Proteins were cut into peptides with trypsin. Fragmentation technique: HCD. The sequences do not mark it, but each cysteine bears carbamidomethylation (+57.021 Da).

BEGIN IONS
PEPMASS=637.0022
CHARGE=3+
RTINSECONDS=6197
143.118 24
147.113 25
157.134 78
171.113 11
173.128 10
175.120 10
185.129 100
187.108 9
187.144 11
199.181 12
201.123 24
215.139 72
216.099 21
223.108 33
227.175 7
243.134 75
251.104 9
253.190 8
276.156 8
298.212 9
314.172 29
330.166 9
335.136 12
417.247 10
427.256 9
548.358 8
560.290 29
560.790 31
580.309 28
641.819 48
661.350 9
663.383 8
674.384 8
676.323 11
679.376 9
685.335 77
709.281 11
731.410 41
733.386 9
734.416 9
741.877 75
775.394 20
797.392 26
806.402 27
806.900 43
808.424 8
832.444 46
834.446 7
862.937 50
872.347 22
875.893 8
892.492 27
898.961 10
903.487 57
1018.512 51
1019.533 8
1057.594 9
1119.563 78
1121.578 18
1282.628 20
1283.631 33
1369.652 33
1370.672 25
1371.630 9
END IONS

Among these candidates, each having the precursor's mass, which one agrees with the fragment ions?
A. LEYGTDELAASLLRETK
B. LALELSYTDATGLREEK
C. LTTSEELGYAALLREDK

B, i.e. LALELSYTDATGLREEK. Count of matched b and y ions: 2 for A, 19 for B and 2 for C.

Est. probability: 99%
Marked peaks: 147.113 = y1; 276.156 = y2; 674.384 = y5; 731.410 = y6; 832.444 = y7; 903.487 = y8; 1018.512 = y9; 1119.563 = y10; 560.290 = y10++; 1282.628 = y11; 641.819 = y11++; 1369.652 = y12; 685.335 = y12++; 741.877 = y13++; 806.402 = y14++; 862.937 = y15++; 185.129 = b2; 298.212 = b3; 427.256 = b4; 676.323 = y12-H2O++; 797.392 = y14-H2O++; 808.424 = b15-H2O++; 157.134 = a2; 143.118 = internal-GL-CO; 171.113 = internal-GL; 173.128 = internal-LS-CO; 201.123 = internal-LS; 215.139 = internal-LE-CO; 223.108 = internal-SY-CO; 243.134 = internal-LE; 251.104 = internal-SY; 314.172 = internal-ALE; 330.166 = internal-ELS; 560.790 = y10++ 13C; 806.900 = y14++ 13C